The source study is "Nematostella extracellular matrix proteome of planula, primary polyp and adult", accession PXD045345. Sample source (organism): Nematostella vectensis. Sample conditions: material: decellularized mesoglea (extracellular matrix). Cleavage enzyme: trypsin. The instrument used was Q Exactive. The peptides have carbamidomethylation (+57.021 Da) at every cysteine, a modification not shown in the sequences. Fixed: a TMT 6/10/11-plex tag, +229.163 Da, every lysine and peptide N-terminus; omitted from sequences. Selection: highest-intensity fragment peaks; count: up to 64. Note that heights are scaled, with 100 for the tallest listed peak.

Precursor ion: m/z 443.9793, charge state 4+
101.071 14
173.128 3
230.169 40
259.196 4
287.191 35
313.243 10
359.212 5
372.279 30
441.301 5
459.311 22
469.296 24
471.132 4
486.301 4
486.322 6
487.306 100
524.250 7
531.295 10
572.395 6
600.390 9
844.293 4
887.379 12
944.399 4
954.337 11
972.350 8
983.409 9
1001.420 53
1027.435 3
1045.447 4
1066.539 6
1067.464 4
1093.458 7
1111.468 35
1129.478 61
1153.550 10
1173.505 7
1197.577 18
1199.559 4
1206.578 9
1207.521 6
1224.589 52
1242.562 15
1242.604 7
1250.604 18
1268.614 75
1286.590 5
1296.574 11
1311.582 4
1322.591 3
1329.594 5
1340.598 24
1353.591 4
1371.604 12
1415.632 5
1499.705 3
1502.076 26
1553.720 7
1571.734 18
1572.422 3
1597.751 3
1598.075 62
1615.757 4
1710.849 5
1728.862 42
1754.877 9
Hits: {"GLSIQGTP[Oxidation]GMDGK + a calcium ion in place of two protons (+37.947 Da) (site open)": 0.75, "GLSIQGTPGM[Oxidation]DGK with a calcium ion in place of two protons (+37.947 Da); the site is not settled": 0.15}
Too few site-determining ions to place the modification firmly.
Protein match: Collagen IV NC1 domain-containing protein (V9GW22); Protein positions: 448-460; Species: Nematostella vectensis
Ion assignments for the first candidate:
* 887.379 = y6+
* 1045.447 = y8+
* 1173.505 = y9+
* 1286.590 = y10+
* 287.191 = b1+
* 487.306 = b3+
* 600.390 = b4+
* 1340.598 = b11+
* 1027.435 = y8-H2O+
* 469.296 = b3-H2O+
* 1322.591 = b11-H2O+
* 259.196 = a1+
* 372.279 = a2+
* 459.311 = a3+
* 572.395 = a4+
* 101.071 = imm. Q
* 230.169 = whole tag